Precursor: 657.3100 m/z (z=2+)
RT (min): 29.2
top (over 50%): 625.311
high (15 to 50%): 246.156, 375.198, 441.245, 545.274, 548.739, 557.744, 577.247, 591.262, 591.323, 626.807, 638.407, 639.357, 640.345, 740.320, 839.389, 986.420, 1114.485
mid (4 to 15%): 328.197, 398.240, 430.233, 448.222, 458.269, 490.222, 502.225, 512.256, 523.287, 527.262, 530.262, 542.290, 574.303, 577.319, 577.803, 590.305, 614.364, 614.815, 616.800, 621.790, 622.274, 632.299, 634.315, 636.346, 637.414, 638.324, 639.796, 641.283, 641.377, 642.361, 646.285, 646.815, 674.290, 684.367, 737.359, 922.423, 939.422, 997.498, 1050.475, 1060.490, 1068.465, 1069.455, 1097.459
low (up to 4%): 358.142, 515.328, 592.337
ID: AKQM[+15.9949]VYSDEAR
Chance of being right: 0.99
Mods: oxidation on M4
Elemental formula: C54H88N16O20S
Calculated monoisotopic mass: 1312.6082 Da
Error: -2.1 ppm
Share of listed intensity explained: 42%
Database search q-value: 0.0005
Measured neutral mass: 1312.605 Da
Stretches of unproven order: A10-R11
Ion assignments: 246.156 [y2], 328.197 [b3], 375.198 [y3], 490.222 [y4], 548.739 [y9-H2O(2+)], 557.744 [y9(2+)], 574.303 [b5], 621.790 [y10(2+)], 625.311 [precursor-CH4SO(2+)], 737.359 [b6], 740.320 [y6], 839.389 [y7], 922.423 [y8-CH4SO], 939.422 [b8], 986.420 [y8], 1068.465 [b9], 1097.459 [y9-NH3], 1114.485 [y9]

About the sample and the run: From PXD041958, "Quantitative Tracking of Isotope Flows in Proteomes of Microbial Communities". Sample conditions: organism: acid mine drainage microbial community; material: biofilm; time: time point 0; setting: laboratory bioreactor, 40 °C, aerobic. The enzyme used for digestion was trypsin. Instrument: LTQ Orbitrap Velos (fragmentation by CID).